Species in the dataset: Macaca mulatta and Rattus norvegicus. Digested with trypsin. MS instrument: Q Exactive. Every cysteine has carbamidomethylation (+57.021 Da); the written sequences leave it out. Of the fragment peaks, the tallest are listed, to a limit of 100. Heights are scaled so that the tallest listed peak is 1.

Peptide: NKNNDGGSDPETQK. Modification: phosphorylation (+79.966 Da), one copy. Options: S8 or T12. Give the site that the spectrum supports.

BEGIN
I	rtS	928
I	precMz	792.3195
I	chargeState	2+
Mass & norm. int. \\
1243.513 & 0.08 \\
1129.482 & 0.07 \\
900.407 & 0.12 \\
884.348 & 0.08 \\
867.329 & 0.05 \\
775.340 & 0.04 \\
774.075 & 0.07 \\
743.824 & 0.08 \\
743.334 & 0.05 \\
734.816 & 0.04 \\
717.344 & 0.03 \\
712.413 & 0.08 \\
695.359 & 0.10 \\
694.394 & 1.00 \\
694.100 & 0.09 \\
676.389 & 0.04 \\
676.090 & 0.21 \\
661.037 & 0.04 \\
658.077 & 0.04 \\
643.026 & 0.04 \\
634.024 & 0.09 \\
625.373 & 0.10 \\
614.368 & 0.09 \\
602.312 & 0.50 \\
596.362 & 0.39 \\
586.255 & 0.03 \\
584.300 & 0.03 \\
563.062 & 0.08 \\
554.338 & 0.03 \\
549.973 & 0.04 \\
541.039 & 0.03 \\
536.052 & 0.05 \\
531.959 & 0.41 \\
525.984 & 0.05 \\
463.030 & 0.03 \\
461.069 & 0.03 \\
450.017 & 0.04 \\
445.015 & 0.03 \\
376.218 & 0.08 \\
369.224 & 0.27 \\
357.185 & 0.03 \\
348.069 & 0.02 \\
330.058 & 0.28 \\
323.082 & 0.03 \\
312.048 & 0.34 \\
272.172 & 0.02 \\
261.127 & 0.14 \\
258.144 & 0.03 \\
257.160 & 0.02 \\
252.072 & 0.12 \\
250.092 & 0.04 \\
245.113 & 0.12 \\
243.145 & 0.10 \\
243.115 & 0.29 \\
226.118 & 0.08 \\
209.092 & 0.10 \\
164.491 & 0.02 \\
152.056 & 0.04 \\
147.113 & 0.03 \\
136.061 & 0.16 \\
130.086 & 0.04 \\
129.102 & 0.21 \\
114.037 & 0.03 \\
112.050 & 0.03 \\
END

Site: S8. Peptide: NKNNDGGS[Phospho]DPETQK. The fragment evidence, y3 at 376.218, y5 at 602.312 and y6 at 717.344, agrees with S8 but not with T12.

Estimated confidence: 0.99
Identified fragments:
602.312 y5
129.102 y1-H2O
900.407 y9-H3PO4
243.145 b2
376.218 y3
884.348 y7
1243.513 y12-H3PO4
226.118 b2-NH3
1129.482 y11-H3PO4
743.334 parent-H3PO4++
130.086 y1-NH3
586.255 b5
147.113 y1
584.300 y5-H2O
717.344 y6
258.144 y2-NH3
357.185 b3
257.160 y2-H2O